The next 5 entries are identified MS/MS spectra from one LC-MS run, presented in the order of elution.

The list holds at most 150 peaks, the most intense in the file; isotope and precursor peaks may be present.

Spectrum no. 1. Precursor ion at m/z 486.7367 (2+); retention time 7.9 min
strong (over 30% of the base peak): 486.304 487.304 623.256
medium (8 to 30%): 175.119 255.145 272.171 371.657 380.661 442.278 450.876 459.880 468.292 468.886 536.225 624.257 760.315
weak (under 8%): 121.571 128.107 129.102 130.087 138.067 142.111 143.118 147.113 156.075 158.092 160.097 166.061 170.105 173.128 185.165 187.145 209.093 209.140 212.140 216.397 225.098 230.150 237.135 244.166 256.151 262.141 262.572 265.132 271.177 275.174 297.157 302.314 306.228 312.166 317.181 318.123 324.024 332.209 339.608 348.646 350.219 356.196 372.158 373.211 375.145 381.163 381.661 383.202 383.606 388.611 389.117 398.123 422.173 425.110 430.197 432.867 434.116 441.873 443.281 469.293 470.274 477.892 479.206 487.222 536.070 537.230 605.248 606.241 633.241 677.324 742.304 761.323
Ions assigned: 175.119 = y1 +R, 479.206 = y4 +SGC[+57.0215], 536.225 = y5 +G, 623.256 = y6 +S, 760.315 = y7 +H, 380.661 = y7 2+, 430.197 = y8 2+ +V, 350.219 = b3 +LVH, 158.092 = y1-NH3, 318.123 = y2-NH3, 375.145 = y3-NH3, 605.248 = y6-H2O, 742.304 = y7-H2O, 371.657 = y7-H2O 2+, 332.209 = b3-H2O, 185.165 = a2, 209.140 = int VH-CO, 225.098 = int HS, 237.135 = int VH, 372.158 = y7-H2O 2+ M+1, 381.163 = y7 2+ M+1, 381.661 = y7 2+ M+2, 537.230 = y5 M+1, 624.257 = y6 M+1, 761.323 = y7 M+1
Plausible peptides:
* LVHSGSGC[+57.0215]R (99%)
Mass error: -1.9 ppm

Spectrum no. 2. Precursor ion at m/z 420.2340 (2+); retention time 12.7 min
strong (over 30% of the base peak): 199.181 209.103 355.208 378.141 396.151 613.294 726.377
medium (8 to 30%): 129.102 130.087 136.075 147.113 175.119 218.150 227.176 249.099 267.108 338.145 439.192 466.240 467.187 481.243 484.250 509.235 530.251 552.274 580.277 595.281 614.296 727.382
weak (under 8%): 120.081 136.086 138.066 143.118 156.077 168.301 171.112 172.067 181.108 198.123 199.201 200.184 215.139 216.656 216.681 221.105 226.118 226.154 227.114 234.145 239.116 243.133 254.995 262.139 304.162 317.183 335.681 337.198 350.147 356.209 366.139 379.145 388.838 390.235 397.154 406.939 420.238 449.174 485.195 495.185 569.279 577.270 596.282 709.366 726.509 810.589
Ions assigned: 147.113 = y1 +K, 218.150 = y2 +A, 355.208 = y3 +H, 484.250 = y4 +E, 613.294 = y5 +E, 726.377 = y6 +L, 227.176 = b2 +LL, 129.102 = y1-H2O, 130.087 = y1-NH3, 337.198 = y3-H2O, 466.240 = y4-H2O, 595.281 = y5-H2O, 199.181 = a2, 181.108 = int HA-CO, 209.103 = int HA, 215.139 = int LE-CO, 243.133 = int LE, 249.099 = int EH-H2O, 267.108 = int EH, 338.145 = int EHA, 378.141 = int EEH-H2O, 396.151 = int EEH, 467.187 = int EEHA, 509.235 = int LEEH, 200.184 = a2 M+1, 356.209 = y3 M+1, 379.145 = int EEH-H2O M+1, 397.154 = int EEH M+1, 596.282 = y5-H2O M+1, 614.296 = y5 M+1, 727.382 = y6 M+1
Plausible peptides:
* LLEEHAK (99%)
Mass error: -1.7 ppm

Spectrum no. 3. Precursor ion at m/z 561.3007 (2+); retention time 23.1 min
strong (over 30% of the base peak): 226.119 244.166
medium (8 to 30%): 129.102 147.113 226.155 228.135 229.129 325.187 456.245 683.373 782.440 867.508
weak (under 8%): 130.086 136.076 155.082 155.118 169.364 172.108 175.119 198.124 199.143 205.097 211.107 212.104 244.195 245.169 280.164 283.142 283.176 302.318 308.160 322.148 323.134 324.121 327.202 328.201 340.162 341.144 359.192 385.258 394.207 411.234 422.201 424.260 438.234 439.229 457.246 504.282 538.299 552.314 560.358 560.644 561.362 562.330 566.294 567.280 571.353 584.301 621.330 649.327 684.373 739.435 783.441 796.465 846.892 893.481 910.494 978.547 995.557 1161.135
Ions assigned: 147.113 = y1 +K, 244.166 = y2 +P, 359.192 = y3 +D, 456.245 = y4 +P, 584.301 = y5 +Q, 683.373 = y6 +V, 782.440 = y7 +V, 910.494 = y8 +Q, 504.282 = y9 2+ +P, 212.104 = b3 +GGP, 340.162 = b4 +Q, 439.229 = b5 +V, 538.299 = b6 +V, 129.102 = y1-H2O, 130.086 = y1-NH3, 226.155 = y2-H2O, 438.234 = y4-H2O, 566.294 = y5-H2O, 567.280 = y5-NH3, 893.481 = y8-NH3, 322.148 = b4-H2O, 323.134 = b4-NH3, 422.201 = b5-NH3, 649.327 = b7-NH3, 411.234 = a5, 155.082 = int GP, 198.124 = int PQ-CO, 199.143 = int VV, 226.119 = int PQ, 228.135 = int QV, 283.142 = int GPQ, 325.187 = int PQV, 327.202 = int QVV, 341.144 = int QPD, 552.314 = int PQVVQ, 245.169 = y2 M+1, 457.246 = y4 M+1, 684.373 = y6 M+1, 783.441 = y7 M+1
Plausible peptides:
* GGPQVVQPDPK (99%)
Mass error: -0.7 ppm

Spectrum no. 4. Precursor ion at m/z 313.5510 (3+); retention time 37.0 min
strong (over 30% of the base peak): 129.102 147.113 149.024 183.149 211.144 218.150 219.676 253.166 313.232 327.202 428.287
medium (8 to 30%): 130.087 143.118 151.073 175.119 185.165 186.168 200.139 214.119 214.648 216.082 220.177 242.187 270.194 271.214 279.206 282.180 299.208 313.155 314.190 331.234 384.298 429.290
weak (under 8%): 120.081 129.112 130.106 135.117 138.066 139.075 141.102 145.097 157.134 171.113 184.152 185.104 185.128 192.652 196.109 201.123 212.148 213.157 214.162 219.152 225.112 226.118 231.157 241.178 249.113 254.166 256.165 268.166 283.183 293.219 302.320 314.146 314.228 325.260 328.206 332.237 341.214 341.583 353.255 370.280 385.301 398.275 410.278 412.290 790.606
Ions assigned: 147.113 = y1 +K, 218.150 = y2 +A, 331.234 = y3 +L, 428.287 = y4 +P, 214.648 = y4 2+, 242.187 = b2 +LK, 299.208 = b3 +G, 412.290 = b4 +I, 129.102 = y1-H2O, 130.087 = y1-NH3, 200.139 = y2-H2O, 201.123 = y2-NH3, 410.278 = y4-H2O, 282.180 = b3-NH3, 141.102 = b3-H2O 2+, 271.214 = a3, 384.298 = a4, 398.275 = int KGIV, 130.106 = y1-H2O M+1, 219.152 = y2 M+1, 283.183 = b3-NH3 M+1, 332.237 = y3 M+1, 385.301 = a4 M+1, 429.290 = y4 M+1
Plausible peptides:
* LKGIVPLAK (99%)
Mass error: -1.3 ppm

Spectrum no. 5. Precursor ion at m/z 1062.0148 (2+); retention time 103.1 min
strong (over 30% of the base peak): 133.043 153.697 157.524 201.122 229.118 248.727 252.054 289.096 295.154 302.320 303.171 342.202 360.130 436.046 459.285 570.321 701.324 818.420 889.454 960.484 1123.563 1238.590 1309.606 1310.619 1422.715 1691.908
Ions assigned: 459.285 = y5, 818.420 = y8 +AC[+57.0215]Q, 889.454 = y9 +A, 960.484 = y10 +A, 1123.563 = y11 +Y, 1238.590 = y12 +D, 1309.606 = y13 +A, 1422.715 = y14 +L, 229.118 = b2 +DI, 342.202 = b3 +L, 701.324 = b6 +C[+57.0215]QA, 570.321 = y6-NH3, 201.122 = a2, 289.096 = int C[+57.0215]Q, 360.130 = int C[+57.0215]QA, 133.043 = Imm-C(cam), 1310.619 = y13 M+1
Plausible peptides:
* DILC[+57.0215]QALADYAAAC[+57.0215]QAAGIK (99%)
Mass error: -1.7 ppm

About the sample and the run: Organism(s): Mus musculus. The sample: material: prostate; treatment: untreated; time: 8 weeks. The peptides come from proteins digested with trypsin. The spectra come from Q Exactive, and fragmentation was by HCD.